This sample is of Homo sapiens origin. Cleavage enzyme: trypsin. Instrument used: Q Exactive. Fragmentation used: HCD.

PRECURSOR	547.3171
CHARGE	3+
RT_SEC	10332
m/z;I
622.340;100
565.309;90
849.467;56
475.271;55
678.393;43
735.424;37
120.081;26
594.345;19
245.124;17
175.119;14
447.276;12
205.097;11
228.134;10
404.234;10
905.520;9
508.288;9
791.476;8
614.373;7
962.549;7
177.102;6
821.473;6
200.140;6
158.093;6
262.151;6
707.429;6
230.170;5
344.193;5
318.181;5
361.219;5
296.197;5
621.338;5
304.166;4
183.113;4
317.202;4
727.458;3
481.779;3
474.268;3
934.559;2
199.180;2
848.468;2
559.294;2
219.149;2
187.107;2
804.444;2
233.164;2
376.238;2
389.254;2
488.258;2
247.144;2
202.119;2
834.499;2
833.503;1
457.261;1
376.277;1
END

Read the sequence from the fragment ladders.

With a charge of 3+, the precursor at m/z 547.3171 amounts to 1638.929 Da as a neutral molecule.

The y-ion series, read from the C-terminus, with a start of 19.018 (water plus a proton):
y1 175.119: +156.101 = R
y2 262.151: +87.032 = S
y3 361.219: +99.068 = V
y4 508.288: +147.069 = F
y5 565.309: +57.021 = G
y6 678.393: +113.084 = L/I
y7 791.476: +113.083 = L/I
y8 905.520: +114.044 = N
From the last y ion to the whole peptide (MH+): 734.42 = residues left unassigned

b series | from N-terminus | start H+ (1.007):
b1 317.202: +316.195 = S with the terminal +229.16
b2 404.234: +87.032 = S
b3 475.271: +71.037 = A
b4 622.340: +147.069 = F
b5 735.424: +113.084 = L/I
b6 849.467: +114.043 = N
b7 962.549: +113.082 = L/I

The peptide that matches is (+229.16)-SSAFLNLIGFVSR, with a calculated mass of 1638.930 Da. The mass differences alone cannot distinguish L from I.

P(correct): 99%
Annotated peaks:
622.34: b4
565.31: y5
849.47: b6
475.27: b3
678.39: y6
735.42: b5
120.08: Imm-F
594.35: a4
245.12: y2-NH3
175.12: y1
447.28: a3
205.10: GF internal
228.13: LN internal
404.23: b2
905.52: y8
508.29: y4
791.48: y7
962.55: b7
177.10: GF-CO internal
821.47: a6
200.14: LN-CO internal
158.09: y1-NH3
262.15: y2
707.43: a5
230.17: whole tag
344.19: y3-NH3
318.18: IGF internal
361.22: y3
304.17: GFV internal
317.20: b1
934.56: a7
219.15: FV-CO internal
187.11: VS internal
376.24: a2
247.14: FV internal
457.26: b3-H2O